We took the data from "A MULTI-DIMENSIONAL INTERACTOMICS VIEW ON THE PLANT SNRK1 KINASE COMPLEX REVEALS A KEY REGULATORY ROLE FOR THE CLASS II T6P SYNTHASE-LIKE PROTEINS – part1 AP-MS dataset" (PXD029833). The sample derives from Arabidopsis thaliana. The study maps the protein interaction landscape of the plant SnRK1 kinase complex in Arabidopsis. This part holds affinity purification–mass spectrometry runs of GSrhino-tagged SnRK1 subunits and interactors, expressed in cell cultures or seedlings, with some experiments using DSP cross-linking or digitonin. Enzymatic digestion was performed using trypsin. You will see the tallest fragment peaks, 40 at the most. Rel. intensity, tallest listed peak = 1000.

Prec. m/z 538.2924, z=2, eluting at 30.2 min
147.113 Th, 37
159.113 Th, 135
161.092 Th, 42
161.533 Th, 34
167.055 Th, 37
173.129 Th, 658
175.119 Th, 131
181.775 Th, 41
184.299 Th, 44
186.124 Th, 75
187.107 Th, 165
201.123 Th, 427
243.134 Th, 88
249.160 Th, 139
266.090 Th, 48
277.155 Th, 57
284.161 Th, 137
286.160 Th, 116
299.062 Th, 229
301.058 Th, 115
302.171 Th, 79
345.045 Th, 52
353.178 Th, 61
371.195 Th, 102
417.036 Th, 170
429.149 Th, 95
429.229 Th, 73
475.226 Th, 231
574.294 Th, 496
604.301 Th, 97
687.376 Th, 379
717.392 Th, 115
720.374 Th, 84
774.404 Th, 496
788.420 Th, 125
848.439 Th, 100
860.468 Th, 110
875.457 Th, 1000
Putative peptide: SLTSLVNGER
Confidence: 99%
PTMs: none
Error: +3.1 ppm
Backbone bonds with an ion: 6 of 9
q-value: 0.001
Order taken from the database: S1-L2, N7-E9
Annotation:
173.13	a2
175.12	y1
201.12	b2
284.16	b3-H2O
302.17	b3
371.20	b4-H2O
429.23	y8-H2O^2
475.23	y4
574.29	y5
687.38	y6
774.40	y7
875.46	y8